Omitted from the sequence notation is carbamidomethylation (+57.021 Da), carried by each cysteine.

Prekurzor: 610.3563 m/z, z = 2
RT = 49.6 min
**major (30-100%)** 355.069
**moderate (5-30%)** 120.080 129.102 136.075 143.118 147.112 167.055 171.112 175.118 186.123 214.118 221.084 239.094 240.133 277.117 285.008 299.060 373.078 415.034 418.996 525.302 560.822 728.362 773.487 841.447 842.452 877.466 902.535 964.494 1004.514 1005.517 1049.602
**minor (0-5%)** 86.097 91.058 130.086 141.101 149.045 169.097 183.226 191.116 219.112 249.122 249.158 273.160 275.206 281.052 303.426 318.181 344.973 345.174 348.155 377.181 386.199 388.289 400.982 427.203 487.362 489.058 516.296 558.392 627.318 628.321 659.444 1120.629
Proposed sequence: VAFENTAVLKK
P(correct): 0.99
Mass error: +0.7 ppm; Intensity explained: 28%; Backbone bonds with an ion: 10 of 10; Protein match: serine-type D-Ala-D-Ala carboxypeptidase (BATR1942_20790, A0ABN3ZKG2); Neutral mass: 1218.698 Da; Order not shown by the fragments: none
Annotated peaks: 147.112 = y1 | 275.206 = y2 | 388.289 = y3 | 487.362 = y4 | 558.392 = y5 | 659.444 = y6 | 773.487 = y7 | 902.535 = y8 | 1049.602 = y9 | 525.302 = y9²⁺ | 1120.629 = y10 | 560.822 = y10²⁺ | 171.112 = b2 | 318.181 = b3 | 129.102 = y1-H2O | 130.086 = y1-NH3 | 516.296 = y9-H2O²⁺ | 143.118 = a2 | 348.155 = internal AFE | 86.097 = Imm-L/I | 120.080 = Imm-F
Probably co-isolated: NVYLTSLHDR/2 at m/z 609.32, with 175.118 = y1 | 214.118 = b2 | 377.181 = b3 | 427.203 = y3 | 627.318 = y5 | 841.447 = y7 | 1004.514 = y8

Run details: This sample is of Bacillus atrophaeus ATCC 9372 origin. The protein sample was treated with trypsin for digestion. What were the spectra measured on? Q Exactive HF.